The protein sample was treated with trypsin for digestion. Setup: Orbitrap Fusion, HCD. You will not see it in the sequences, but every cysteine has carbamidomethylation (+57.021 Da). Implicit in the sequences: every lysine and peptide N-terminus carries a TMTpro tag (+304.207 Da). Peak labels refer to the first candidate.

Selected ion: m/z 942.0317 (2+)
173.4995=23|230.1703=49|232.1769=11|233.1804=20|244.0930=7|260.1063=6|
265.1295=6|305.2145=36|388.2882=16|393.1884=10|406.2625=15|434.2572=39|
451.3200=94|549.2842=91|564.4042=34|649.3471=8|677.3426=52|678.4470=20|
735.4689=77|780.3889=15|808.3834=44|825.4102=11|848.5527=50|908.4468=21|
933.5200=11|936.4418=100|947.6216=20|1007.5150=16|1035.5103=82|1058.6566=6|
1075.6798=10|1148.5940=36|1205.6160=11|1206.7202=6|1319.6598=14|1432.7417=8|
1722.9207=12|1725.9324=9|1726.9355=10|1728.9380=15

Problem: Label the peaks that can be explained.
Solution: y1 +K 451.3200; y2 +L 564.4042; y3 +N 678.4470; y4 +G 735.4689; y5 +I 848.5527; y6 +V 947.6216; y7 +Q 1075.6798; y8 +M 1206.7202; b1 +E 434.2572; b2 +D 549.2842; b3 +Q 677.3426; b4 +M 808.3834; b5 +Q 936.4418; b6 +V 1035.5103; b7 +I 1148.5940; b8 +G 1205.6160; b9 +N 1319.6598; b10 +L 1432.7417; y7-NH3 1058.6566; a1 406.2625; a3 649.3471; a4 780.3889; a5 908.4468; a6 1007.5150; precursor-NH3 2+ 933.5200; internal DQ 244.0930; internal QM 260.1063; intact tag 305.2145

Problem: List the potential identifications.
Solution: EDQMQVIGNLK, probability 0.99